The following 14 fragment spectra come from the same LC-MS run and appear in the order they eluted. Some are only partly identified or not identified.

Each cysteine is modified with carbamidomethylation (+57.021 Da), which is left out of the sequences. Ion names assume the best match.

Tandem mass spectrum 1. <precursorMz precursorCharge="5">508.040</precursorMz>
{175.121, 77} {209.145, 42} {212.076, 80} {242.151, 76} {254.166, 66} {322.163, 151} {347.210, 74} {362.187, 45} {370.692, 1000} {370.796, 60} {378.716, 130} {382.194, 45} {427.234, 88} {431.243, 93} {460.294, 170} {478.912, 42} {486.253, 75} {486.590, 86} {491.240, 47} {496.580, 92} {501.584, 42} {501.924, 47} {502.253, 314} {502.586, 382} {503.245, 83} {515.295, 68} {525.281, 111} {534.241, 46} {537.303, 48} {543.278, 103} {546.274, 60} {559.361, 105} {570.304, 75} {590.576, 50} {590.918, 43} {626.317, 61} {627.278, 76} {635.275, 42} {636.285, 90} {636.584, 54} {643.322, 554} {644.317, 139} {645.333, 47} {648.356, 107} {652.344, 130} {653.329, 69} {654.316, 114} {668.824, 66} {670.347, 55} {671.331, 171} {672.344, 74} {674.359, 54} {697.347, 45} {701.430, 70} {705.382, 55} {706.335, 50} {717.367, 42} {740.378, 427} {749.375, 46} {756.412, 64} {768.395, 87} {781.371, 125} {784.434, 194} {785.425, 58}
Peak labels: 175.121 is y1+ +R, 347.210 is y3+ +TA, 460.294 is y4+ +L, 559.361 is y5+ +V, 590.576 is b14+++, 209.145 is a2+
Best match: HVHCHLCCPDGHMQHAVLTAR
Est. probability: 90%
Monoisotopic mass: 2535.1253 Da
Matched intensity: 7%
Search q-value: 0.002
Source protein: Ribosome assembly protein METTL17, mitochondrial (METTL17, Q9H7H0)
Position in protein: 398-418
Organism: Homo sapiens
Order not fixed by the main ion series: H1-Q14, H15-A16, T19-A20

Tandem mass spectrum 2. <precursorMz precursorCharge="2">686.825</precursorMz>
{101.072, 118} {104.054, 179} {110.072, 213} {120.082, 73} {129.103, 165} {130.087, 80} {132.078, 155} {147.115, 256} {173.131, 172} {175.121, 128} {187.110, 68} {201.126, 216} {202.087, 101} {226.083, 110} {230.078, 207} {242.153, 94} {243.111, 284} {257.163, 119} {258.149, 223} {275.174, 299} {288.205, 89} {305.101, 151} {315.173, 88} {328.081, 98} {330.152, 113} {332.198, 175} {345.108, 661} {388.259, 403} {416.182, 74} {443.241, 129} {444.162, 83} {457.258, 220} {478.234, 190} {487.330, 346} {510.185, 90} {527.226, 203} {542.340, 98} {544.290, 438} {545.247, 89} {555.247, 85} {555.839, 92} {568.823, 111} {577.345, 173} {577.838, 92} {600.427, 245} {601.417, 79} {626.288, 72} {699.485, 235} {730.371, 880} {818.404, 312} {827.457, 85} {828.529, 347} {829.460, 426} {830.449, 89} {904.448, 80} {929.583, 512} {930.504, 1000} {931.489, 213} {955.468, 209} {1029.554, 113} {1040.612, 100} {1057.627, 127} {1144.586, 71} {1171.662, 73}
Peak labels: 175.121 is y1+ +R, 818.404 is y7+, 955.468 is y8+ +H, 478.234 is y8++, 305.101 is b2+ +(ac)-MM, 555.247 is b4+ +IH, 101.072 is Q immonium, 104.054 is M immonium, 110.072 is H immonium, 120.082 is F immonium
Best match: (ac)-MMIHGFQSSHR
Est. probability: 90%
Monoisotopic mass: 1371.6176 Da
Matched intensity: 13%
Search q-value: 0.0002
Source protein: TIP41-like protein (TIPRL, O75663)
Position in protein: 1-11
Organism: Homo sapiens
Order not fixed by the main ion series: M1-M2, G5-H10

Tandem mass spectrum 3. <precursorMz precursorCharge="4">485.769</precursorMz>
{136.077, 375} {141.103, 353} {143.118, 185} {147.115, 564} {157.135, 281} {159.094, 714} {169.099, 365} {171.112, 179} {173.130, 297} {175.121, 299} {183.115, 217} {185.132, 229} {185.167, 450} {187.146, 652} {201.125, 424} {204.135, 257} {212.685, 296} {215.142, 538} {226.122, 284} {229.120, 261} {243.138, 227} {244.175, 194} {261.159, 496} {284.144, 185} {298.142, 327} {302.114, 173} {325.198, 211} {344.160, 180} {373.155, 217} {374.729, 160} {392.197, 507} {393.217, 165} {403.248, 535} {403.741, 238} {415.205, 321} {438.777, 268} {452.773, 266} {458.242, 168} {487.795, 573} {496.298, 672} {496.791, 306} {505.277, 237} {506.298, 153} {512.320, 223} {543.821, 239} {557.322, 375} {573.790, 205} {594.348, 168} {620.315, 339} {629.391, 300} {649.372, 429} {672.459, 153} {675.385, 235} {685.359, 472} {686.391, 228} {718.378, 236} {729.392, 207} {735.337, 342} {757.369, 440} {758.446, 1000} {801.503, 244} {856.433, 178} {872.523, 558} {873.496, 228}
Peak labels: 147.115 is y1+ +K, 261.159 is y2+ +N, 392.197 is y3+ +M, 505.277 is y4+ +L, 620.315 is y5+ +D, 735.337 is y6+ +D, 512.320 is b4+, 649.372 is b5+ +H, 325.198 is b5++, 374.729 is b6++ +V, 452.773 is b8++ +GV, 496.298 is b9++ +S, 718.378 is b13++, 543.821 is b10-H2O++, 594.348 is b11-H2O++
Best match: LRLEHVGVSLTDDLMNK
Est. probability: 99%
Monoisotopic mass: 1939.0197 Da
Matched intensity: 24%
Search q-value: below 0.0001
Source protein: FAST kinase domain-containing protein 5, mitochondrial (FASTKD5, Q7L8L6)
Position in protein: 616-632
Organism: Homo sapiens
Order not fixed by the main ion series: L1-E4, G7-V8, L10-T11

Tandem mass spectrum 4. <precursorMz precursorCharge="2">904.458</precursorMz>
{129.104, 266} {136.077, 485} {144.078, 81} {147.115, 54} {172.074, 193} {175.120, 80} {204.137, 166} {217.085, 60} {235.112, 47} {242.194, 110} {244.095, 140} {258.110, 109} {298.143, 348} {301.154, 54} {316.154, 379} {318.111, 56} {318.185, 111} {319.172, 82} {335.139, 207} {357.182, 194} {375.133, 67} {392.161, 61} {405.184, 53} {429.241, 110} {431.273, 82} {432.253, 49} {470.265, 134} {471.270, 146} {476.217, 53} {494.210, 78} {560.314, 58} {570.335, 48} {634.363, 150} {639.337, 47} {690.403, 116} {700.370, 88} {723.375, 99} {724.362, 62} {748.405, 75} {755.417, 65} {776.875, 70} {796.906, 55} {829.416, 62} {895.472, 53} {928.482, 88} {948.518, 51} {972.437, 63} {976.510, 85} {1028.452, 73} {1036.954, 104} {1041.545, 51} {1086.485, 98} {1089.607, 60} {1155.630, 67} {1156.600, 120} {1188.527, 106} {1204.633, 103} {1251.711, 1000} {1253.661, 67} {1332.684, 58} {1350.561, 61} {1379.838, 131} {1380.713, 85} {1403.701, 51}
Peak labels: 147.115 is y1+ +K, 634.363 is y6+, 748.405 is y7+ +N, 976.510 is y9+ +DI, 1089.607 is y10+ +I, 1204.633 is y11+ +D, 1332.684 is y12+ +Q, 1403.701 is y13+ +A, 258.110 is b3+ +AAD, 405.184 is b4+ +F, 476.217 is b5+ +A, 129.104 is y1-H2O+, 136.077 is Y immonium
Best match: AADFAQDIDINPGAVYK
Est. probability: 99%
Monoisotopic mass: 1806.8788 Da
Matched intensity: 21%
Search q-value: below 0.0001
Source protein: Zinc finger protein 462 (ZNF462, Q96JM2)
Position in protein: 1500-1516
Organism: Homo sapiens
Order not fixed by the main ion series: A1-D3, D9-I10, P12-Y16

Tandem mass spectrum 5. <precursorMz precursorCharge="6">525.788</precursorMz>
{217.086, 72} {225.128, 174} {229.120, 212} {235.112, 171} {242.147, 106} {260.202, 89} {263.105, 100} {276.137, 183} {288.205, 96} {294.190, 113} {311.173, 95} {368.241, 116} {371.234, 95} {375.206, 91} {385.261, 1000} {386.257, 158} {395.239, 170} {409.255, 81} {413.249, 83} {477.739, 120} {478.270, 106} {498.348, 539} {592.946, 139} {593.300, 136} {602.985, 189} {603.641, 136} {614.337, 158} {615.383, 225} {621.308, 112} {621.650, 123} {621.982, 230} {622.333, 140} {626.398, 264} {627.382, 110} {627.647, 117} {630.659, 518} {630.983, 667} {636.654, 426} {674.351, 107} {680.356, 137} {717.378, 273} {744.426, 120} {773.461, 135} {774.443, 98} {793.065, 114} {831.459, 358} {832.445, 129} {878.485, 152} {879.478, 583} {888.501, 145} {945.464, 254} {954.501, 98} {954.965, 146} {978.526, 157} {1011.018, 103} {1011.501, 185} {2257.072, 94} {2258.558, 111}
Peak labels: 288.205 is y2+ +LR, 385.261 is y3+ +P, 498.348 is y4+ +L, 626.398 is y5+ +Q, 773.461 is y6+ +F, 888.501 is y7+ +D, 229.120 is b2+ +ID, 614.337 is b11++, 636.654 is b17+++, 1011.018 is b18++ +I, 674.351 is b18+++, 793.065 is b21+++ +QLD, 945.464 is b17-H2O++
Best match: IDVHLHDALGRPHQCGTIQLDFQLPLR
Est. probability: 90%
Monoisotopic mass: 3148.6353 Da
Matched intensity: 32%
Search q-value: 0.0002
Source protein: Threonine--tRNA ligase, mitochondrial (TARS2, Q9BW92)
Position in protein: 540-566
Organism: Homo sapiens
Order not fixed by the main ion series: I1-D2, V3-R11, P12-T17, Q19-L20, L26-R27

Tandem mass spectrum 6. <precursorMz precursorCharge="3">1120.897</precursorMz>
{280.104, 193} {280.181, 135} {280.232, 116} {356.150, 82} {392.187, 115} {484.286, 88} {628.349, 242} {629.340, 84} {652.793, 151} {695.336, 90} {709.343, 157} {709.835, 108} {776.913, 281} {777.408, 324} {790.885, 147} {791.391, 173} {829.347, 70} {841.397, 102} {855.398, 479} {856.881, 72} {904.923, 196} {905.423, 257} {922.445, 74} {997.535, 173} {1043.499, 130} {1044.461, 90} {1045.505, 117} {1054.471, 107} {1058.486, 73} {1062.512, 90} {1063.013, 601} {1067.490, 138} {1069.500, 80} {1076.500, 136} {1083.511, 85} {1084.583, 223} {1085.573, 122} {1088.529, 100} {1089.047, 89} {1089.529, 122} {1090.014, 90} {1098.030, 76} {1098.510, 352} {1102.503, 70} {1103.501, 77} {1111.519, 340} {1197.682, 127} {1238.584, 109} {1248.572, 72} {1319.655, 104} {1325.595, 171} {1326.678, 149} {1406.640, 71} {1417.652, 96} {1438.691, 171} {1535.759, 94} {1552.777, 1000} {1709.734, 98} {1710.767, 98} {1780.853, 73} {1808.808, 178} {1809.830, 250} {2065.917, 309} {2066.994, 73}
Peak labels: 484.286 is y4+, 997.535 is y9+, 1084.583 is y10+ +S, 1197.682 is y11+ +L, 1326.678 is y12+ +E, 1552.777 is y14+ +PE, 776.913 is y14++, 829.347 is b7+, 652.793 is b12++, 1417.652 is b13+ +I, 709.343 is b13++, 1709.734 is b15+ +YE, 855.398 is b15++, 1808.808 is b16+ +V, 904.923 is b16++, 1325.595 is b24++, 1438.691 is y13-NH3+, 1535.759 is y14-NH3+, 777.408 is y14++ M+1, 905.423 is b16++ M+1
Best match: KMGEDMHTIGFGIYEVPEELSGQTNIHLSK
Est. probability: 90%
Monoisotopic mass: 3359.6166 Da
Matched intensity: 43%
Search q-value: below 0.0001
Source protein: Calpain-2 catalytic subunit (CAPN2, P17655)
Position in protein: 421-450
Organism: Homo sapiens
Order not fixed by the main ion series: K1-H7, T8-G12, Y14-E15, P17-E18, G22-T24, N25-I26, H27-K30

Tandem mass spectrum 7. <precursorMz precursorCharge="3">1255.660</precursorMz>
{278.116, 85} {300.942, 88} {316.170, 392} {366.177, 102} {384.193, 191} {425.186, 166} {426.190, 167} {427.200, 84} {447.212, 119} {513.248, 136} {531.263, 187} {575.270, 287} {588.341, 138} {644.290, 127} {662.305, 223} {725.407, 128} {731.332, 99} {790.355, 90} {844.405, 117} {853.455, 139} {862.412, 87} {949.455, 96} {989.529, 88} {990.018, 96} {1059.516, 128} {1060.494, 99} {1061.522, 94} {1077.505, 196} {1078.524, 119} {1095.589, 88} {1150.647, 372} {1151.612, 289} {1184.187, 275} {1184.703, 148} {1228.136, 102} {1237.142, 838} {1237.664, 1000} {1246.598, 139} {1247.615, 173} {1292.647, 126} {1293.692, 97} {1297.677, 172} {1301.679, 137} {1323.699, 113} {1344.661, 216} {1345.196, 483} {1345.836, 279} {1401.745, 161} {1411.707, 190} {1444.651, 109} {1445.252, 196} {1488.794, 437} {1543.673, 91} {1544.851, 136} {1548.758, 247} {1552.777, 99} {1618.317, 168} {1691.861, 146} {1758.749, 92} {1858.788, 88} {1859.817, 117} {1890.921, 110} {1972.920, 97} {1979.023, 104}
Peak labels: 588.341 is y5+, 725.407 is y6+ +H, 853.455 is y7+ +Q, 1297.677 is y11+, 1411.707 is y12+ +N, 989.529 is y18++, 1095.589 is y20++ +VL, 1237.142 is y23++ +PSV, 384.193 is b4+, 531.263 is b5+ +F, 662.305 is b6+ +M, 790.355 is b7+ +Q, 1077.505 is b10+ +SSL, 1228.136 is y23-H2O++, 366.177 is b4-H2O+, 513.248 is b5-H2O+, 644.290 is b6-H2O+, 1060.494 is b10-NH3+, 575.270 is int PAFMQ
Best match: SQPAFMQSSLSQPSVVLSGTAIHNFPTVQHQELAK
Est. probability: 90%
Monoisotopic mass: 3763.8992 Da
Matched intensity: 30%
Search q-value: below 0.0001
Source protein: Protein PRRC2C (PRRC2C, Q9Y520)
Position in protein: 2469-2503
Organism: Homo sapiens
Order not fixed by the main ion series: S1-A4, S8-L10, S11-Q12, P13-V15, V16-L17, S18-H23, F25-V28, Q31-K35

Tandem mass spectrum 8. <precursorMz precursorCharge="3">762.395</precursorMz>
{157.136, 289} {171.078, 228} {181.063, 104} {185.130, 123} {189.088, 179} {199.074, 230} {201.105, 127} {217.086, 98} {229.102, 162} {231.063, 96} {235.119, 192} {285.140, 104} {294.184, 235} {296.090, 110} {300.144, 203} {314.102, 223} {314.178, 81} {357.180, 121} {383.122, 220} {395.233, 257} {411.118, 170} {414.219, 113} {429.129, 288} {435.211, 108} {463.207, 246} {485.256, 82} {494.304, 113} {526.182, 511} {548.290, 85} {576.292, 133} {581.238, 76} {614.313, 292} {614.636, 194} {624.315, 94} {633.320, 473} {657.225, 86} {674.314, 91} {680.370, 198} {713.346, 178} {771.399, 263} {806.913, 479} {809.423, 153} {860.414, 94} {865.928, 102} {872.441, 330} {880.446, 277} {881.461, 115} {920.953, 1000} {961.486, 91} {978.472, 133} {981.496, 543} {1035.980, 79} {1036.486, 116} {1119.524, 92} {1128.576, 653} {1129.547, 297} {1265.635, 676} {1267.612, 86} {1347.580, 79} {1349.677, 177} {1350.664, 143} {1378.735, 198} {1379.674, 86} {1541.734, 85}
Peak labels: 1349.677 is y12+, 865.928 is y15++ +PHF, 185.130 is b2+ +AI, 920.953 is b16++, 157.136 is a2+
Best match: AIELQPHFPDAYCNLANALK
Est. probability: 60%

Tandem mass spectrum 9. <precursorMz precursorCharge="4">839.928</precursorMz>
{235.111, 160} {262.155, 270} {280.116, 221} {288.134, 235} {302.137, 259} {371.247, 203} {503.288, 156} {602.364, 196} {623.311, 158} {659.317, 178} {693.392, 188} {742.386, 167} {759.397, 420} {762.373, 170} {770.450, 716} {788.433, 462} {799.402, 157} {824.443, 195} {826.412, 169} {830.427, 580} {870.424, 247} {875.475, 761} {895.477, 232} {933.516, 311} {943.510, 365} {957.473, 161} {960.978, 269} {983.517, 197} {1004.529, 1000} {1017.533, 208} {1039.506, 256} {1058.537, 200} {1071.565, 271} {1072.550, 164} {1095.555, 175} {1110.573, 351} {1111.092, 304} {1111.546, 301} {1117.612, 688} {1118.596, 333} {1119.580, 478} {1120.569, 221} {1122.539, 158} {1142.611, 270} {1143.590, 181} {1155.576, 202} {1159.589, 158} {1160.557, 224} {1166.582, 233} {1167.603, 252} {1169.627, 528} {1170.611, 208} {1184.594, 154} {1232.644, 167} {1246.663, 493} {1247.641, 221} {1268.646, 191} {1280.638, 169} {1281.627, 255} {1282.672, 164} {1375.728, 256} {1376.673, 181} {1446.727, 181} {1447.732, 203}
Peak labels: 693.392 is y6+, 824.443 is y7+ +M, 895.477 is y8+ +A, 1058.537 is y9+ +Y, 1159.589 is y10+ +T, 957.473 is y17++, 1184.594 is b12+, 742.386 is y13-H2O++, 1166.582 is b12-H2O+
Best match: GAVTSEALKDPDVCTDPVQLTTYAMGVNIYK
Est. probability: 60%
Likely co-fragmented peptide: SPNPSLLHLCGSLAQLACVEPVR, 3+, precursor 840.11. Ions: 830.427 is y7+, 943.510 is y8+, 1071.565 is y9+, 1142.611 is y10+

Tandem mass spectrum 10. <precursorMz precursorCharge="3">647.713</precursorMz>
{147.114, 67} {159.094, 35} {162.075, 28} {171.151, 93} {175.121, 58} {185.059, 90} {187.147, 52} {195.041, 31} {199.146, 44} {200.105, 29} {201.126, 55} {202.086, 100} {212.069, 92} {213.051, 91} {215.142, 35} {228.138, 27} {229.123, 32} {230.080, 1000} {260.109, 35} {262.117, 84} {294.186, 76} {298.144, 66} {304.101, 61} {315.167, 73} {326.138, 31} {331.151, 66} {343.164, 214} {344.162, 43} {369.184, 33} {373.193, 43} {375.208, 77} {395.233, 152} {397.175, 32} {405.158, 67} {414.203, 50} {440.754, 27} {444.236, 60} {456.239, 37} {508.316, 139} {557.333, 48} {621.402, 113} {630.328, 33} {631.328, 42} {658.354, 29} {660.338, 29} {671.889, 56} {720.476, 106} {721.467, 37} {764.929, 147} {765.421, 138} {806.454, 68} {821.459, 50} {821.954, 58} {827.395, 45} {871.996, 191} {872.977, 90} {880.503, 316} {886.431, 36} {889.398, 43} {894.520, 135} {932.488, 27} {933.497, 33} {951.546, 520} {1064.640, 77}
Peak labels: 175.121 is y1+ +R, 294.186 is y5++, 671.889 is y11++, 764.929 is y12++ +W, 821.459 is y13++ +L, 871.996 is y14++ +T, 199.146 is b2+ +VV, 344.162 is y3-NH3+, 229.123 is y4-NH3++, 171.151 is a2+, 159.094 is W immonium, 821.954 is y13++ M+1
Best match: VVTLWYRPPELLLGER
Est. probability: 90%
Monoisotopic mass: 1940.0884 Da
Matched intensity: 15%
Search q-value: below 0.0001
Source protein: Cyclin-dependent kinase 9 (CDK9, P50750)
Position in protein: 189-204
Organism: Homo sapiens
Order not fixed by the main ion series: Y6-L11, L12-E15
Likely co-fragmented peptide: DNIACVILTFK, 2+, precursor 647.36. Ions: 147.114 is y1+, 230.080 is b2+, 343.164 is b3+, 395.233 is y3+, 414.203 is b4+, 621.402 is y5+, 720.476 is y6+, 880.503 is y7+, 951.546 is y8+

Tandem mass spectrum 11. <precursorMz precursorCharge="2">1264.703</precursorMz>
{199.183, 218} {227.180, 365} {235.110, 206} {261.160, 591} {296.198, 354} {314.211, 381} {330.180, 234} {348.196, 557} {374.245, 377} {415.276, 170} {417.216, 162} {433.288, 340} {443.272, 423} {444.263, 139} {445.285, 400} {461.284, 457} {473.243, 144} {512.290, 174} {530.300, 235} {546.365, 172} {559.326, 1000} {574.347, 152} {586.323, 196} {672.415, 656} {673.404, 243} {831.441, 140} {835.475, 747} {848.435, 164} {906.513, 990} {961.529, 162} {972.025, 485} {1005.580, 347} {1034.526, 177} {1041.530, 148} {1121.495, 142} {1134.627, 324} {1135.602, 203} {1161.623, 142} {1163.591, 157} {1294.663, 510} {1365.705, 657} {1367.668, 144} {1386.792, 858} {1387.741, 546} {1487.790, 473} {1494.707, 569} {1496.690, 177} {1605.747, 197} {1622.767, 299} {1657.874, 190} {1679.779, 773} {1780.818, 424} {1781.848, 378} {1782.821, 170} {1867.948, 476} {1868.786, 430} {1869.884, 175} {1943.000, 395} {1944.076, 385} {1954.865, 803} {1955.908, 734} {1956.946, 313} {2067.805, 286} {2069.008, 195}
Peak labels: 848.435 is y9+, 961.529 is y10+ +L, 1487.790 is y16+, 972.025 is y21++, 1134.627 is y24++ +DPL, 261.160 is b2+ +FL, 473.243 is b4+ +DP, 586.323 is b5+ +L, 348.196 is a3+
Best match: FLDPLPTSGITPGATVLTASGQTVGK
Est. probability: 60%

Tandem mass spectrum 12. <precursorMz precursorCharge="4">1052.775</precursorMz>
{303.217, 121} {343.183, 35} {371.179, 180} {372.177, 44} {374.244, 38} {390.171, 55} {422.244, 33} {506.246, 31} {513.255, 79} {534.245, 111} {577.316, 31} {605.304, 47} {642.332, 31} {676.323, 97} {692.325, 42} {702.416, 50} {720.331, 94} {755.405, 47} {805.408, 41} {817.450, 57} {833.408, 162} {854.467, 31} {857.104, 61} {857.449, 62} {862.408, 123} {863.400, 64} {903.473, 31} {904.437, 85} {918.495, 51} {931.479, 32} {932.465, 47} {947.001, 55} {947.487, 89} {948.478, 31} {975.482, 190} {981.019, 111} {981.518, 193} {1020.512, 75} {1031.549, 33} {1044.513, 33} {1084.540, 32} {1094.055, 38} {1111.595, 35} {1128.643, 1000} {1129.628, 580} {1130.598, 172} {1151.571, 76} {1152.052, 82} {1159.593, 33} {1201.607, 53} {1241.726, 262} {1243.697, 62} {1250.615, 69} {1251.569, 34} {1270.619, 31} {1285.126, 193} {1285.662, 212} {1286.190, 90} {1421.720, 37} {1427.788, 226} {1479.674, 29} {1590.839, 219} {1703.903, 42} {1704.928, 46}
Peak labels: 303.217 is y2+ +KR, 577.316 is y10++, 817.450 is y14++, 903.473 is y16++ +GD, 947.001 is y17++ +S, 1020.512 is y18++ +F, 1094.055 is y19++ +F, 1151.571 is y20++ +D, 857.104 is y23+++ +PAV, 932.465 is b9+
Best match: LQSGQFGDVGFNPYEPAVDFFSGDVMIHPVTNRPADKR
Est. probability: 90%
Monoisotopic mass: 4207.0222 Da
Matched intensity: 9%
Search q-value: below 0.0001
Source protein: Ribosome biogenesis protein BOP1 (BOP1, Q14137)
Position in protein: 207-244
Organism: Homo sapiens
Order not fixed by the main ion series: L1-V9, G10-E15, P16-V18, G23-D24, V25-H28, P29-D36, K37-R38

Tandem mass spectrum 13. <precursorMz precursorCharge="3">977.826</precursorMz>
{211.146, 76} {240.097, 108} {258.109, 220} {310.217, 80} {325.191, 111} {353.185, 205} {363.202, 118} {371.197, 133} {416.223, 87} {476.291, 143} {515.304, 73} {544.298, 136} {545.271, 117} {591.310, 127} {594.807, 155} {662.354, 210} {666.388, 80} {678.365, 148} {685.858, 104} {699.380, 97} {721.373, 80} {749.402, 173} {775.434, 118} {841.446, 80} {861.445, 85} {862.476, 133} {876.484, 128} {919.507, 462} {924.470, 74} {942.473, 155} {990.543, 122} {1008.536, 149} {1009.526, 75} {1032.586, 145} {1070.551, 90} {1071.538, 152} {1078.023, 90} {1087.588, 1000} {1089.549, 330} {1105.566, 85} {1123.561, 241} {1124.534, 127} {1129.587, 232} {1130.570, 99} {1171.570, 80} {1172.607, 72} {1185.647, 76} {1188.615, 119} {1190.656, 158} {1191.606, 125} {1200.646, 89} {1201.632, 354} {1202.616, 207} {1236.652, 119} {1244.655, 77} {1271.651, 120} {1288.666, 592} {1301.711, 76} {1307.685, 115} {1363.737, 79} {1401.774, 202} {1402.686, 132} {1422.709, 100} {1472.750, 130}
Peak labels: 416.223 is y4+, 515.304 is y5+ +V, 678.365 is y6+ +Y, 749.402 is y7+ +A, 862.476 is y8+ +L, 919.507 is y9+ +G, 1032.586 is y10+ +L, 1190.656 is y12+ +GT, 841.446 is b7+, 942.473 is b8+ +T, 1105.566 is b9+ +Y, 924.470 is b8-H2O+
Best match: VCLAHLFTYQDFDMGTLGLAYVGSPR
Est. probability: 90%
Monoisotopic mass: 2930.4095 Da
Matched intensity: 18%
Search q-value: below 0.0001
Source protein: Disintegrin and metalloproteinase domain-containing protein 17 (ADAM17, P78536)
Position in protein: 332-357
Organism: Homo sapiens
Order not fixed by the main ion series: V1-F7, Q10-M14, G15-T16, G23-R26

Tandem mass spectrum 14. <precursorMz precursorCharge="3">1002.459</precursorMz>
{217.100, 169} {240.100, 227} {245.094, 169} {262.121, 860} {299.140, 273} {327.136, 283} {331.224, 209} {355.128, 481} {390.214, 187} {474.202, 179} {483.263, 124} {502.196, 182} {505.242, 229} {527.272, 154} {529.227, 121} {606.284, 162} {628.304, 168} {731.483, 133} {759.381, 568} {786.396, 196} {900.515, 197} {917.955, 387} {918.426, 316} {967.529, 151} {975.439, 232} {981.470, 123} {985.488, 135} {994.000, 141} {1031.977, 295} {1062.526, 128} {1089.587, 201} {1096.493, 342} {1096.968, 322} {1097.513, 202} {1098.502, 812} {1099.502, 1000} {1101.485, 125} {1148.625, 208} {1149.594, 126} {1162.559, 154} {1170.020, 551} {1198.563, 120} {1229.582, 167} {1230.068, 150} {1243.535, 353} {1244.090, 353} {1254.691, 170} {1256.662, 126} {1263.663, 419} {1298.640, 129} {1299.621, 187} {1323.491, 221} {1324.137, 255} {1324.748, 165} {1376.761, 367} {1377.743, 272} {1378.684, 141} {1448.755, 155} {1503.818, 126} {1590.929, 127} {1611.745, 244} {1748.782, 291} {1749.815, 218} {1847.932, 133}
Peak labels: 331.224 is y2+ +RR, 606.284 is y4+ +CD, 759.381 is y12++, 975.439 is y16++, 1031.977 is y17++ +L, 1096.493 is y18++ +E, 1170.020 is y19++ +F, 240.100 is b2-H2O+, 355.128 is b3-H2O+, 502.196 is b4-H2O+, 1098.502 is b18-H2O++
Best match: EQDFFFELDAMDHLQSFIADCDRR
Est. probability: 90%
Monoisotopic mass: 3004.3120 Da
Matched intensity: 25%
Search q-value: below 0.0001
Source protein: Putative RNA-binding protein Luc7-like 2 (LUC7L2, Q9Y383)
Position in protein: 77-100
Organism: Homo sapiens
Order not fixed by the main ion series: E1-F5, D9-D12, H13-D20, C21-D22

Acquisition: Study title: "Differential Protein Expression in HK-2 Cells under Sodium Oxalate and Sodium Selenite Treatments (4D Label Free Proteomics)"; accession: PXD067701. The sample was obtained from Homo sapiens. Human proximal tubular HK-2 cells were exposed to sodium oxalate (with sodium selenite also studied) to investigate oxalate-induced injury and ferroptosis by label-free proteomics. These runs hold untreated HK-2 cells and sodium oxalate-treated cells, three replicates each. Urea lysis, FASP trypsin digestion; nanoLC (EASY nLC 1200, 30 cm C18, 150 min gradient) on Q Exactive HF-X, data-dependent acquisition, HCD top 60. Conditions of this sample: strain: HK-2; material: cells. Proteins were subjected to digestion with trypsin. Fragmentation by HCD.